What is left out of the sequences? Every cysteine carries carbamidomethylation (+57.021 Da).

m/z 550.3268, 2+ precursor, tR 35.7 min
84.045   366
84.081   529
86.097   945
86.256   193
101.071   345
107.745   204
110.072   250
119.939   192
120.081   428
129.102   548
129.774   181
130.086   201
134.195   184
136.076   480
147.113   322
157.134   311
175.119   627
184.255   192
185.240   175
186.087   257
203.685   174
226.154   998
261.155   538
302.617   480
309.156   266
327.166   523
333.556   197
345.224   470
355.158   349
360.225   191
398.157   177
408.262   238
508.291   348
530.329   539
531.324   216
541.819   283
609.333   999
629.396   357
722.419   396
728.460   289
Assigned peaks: 147.113 = y(1) +K, 261.155 = y(2) +N, 360.225 = y(3) +V, 530.329 = y(5) +GL, 629.396 = y(6) +V, 728.460 = y(7) +V, 186.087 = b(2) +QG, 129.102 = y(1)-H2O, 130.086 = y(1)-NH3, 355.158 = b(4)-NH3, 609.333 = b(7)-H2O, 722.419 = b(8)-H2O, 101.071 = a(1), 541.819 = prec-NH3++, 84.045 = Imm-Q-NH3, 84.081 = Imm-K-NH3, 86.097 = Imm-L/I
Leading candidate: QGSVVVGLVNK - high, 99%
Modifications: none | Formula: C48H86N14O15 | Calculated monoisotopic mass: 1098.6397 Da | Precursor mass error: -0.6 ppm | Matched intensity: 50% | From protein: Proteasome subunit alpha type (ASPBRDRAFT_132236, A0A1L9UC06) | Protein's organism: Aspergillus brasiliensis | Neutral mass: 1098.639 Da

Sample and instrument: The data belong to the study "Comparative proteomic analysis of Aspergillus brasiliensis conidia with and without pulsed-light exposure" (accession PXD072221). Origin (species): Aspergillus brasiliensis CBS 101740. Sample conditions: strain: CBS 101740; material: conidia; treatment: pulsed light; dose: 1.24 J/cm2. Digestion was done with trypsin. Spectra from Q Exactive HF.